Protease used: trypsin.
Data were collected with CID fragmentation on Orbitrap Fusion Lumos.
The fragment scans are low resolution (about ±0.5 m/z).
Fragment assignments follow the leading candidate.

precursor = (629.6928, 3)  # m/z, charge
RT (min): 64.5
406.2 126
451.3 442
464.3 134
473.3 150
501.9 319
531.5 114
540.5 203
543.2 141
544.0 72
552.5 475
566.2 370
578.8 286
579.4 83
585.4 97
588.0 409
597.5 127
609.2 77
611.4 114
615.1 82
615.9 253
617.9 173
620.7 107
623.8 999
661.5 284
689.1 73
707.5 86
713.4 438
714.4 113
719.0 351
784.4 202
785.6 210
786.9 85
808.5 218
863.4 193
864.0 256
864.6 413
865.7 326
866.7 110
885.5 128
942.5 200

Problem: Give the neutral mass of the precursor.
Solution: The m/z less the proton mass (1.00728), all multiplied by 3, is 1886.057 Da.

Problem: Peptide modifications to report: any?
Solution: Yes: a TMTpro tag on the N-terminus and a TMTpro tag on K12.

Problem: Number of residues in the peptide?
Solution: 12 amino acid residues.

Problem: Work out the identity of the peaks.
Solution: y1 +K(+304.21) = 451.3; y2 +D = 566.2; y3 +F = 713.4; y4 +A = 784.4; y5 +T = 885.5; y6 +G = 942.5; y7(2+) +H = 540.5; b4 = 707.5; b5 +T = 808.5; b6(2+) +H = 473.3; b7(2+) +G = 501.9; b8(2+) +T = 552.5; b9(2+) +A = 588.0; b10(2+) +F = 661.5; b11(2+) +D = 719.0; b6-H2O(2+) = 464.3; prec-H2O(3+) = 623.8; y3 iso1 = 714.4

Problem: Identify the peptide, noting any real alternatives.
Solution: (+304.21)-LAFATHGTAFDK(+304.21) (very strong, 99%)

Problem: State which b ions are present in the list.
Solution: b4, b5, b6, b7, b8, b9, b10 and b11.

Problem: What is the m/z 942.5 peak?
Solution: That's y6 at m/z 942.5, in other words the last 6 residues (GTAFDK), charge 1+.

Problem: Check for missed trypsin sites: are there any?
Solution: It has none.

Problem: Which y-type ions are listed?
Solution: y1, y2, y3, y4, y5, y6 and y7.